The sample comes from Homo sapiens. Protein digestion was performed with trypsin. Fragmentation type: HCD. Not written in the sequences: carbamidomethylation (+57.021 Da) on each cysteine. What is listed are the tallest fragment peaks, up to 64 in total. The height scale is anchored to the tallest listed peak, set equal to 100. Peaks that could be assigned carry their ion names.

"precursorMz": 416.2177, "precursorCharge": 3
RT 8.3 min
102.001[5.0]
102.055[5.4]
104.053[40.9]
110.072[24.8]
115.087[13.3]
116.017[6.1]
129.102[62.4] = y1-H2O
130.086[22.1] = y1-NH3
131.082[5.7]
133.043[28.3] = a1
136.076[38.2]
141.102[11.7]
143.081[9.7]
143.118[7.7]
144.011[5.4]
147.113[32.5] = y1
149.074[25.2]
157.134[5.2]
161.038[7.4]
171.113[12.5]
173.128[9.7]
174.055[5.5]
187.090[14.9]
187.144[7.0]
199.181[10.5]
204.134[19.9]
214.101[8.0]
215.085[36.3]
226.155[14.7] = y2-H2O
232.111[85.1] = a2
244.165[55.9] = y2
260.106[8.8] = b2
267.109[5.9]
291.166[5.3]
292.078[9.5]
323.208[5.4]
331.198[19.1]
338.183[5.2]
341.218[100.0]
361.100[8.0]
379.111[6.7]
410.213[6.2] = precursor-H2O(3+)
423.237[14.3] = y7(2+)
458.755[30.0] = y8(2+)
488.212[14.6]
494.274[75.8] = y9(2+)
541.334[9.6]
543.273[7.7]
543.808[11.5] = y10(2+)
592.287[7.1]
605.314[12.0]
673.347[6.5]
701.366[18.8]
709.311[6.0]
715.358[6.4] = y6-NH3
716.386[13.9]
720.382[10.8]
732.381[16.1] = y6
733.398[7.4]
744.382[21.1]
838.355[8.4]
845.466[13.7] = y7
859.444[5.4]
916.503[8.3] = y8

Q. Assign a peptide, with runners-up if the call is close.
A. CVAALTRACPK (confident, 99%)

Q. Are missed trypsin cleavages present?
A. The missed-cleavage count is 1, with no cut after R7.